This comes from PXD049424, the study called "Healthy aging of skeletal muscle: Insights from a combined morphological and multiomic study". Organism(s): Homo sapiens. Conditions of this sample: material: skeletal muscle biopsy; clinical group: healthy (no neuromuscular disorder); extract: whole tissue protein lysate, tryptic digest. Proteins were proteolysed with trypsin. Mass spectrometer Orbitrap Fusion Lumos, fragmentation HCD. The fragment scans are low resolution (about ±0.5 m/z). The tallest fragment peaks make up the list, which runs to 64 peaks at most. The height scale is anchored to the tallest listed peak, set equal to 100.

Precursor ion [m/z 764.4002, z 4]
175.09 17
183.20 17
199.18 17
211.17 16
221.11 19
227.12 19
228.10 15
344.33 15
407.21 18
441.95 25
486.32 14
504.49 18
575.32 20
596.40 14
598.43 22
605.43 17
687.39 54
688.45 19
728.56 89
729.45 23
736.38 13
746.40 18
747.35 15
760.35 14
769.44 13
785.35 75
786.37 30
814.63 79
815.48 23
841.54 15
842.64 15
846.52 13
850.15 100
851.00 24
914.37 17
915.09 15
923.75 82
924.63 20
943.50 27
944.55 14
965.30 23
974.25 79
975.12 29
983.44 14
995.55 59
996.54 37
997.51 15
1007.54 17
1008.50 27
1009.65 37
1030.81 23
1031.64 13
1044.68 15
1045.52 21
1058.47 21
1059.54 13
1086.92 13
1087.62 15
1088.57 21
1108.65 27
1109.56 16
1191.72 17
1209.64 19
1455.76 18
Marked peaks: 850.15 [y16++] | 728.56 [y13++] | 923.75 [y17++] | 974.25 [y18++] | 814.63 [y15++] | 785.35 [b7] | 995.55 [b9] | 687.39 [y7] | 996.54 [b9 isotope] | 786.37 [b7 isotope] | 1108.65 [b10] | 943.50 [y9] | 441.95 [b8++] | 815.48 [y8] | 1030.81 [y19++] | 598.43 [y11++] | 1058.47 [y10] | 575.32 [b5] | 688.45 [y7 isotope] | 1209.64 [b11] | 1455.76 [y13] | 605.43 [b11++] | 175.09 [y1] | 1109.56 [b10 isotope] | 344.33 [y7++] | 944.55 [y9 isotope] | 846.52 [y24+++] | 1059.54 [y10 isotope]
Best candidate: KMEEGPLPLLTFATAPYHDQKPGTSGLR (prob. 99%)
Modifications: none | Explained intensity: 62% | Bond coverage: 16 of 27 | Organism: Homo sapiens | Residues the ladder does not order: K1-E4, P6-L7, T14-A15, P16-Y17, P22-L27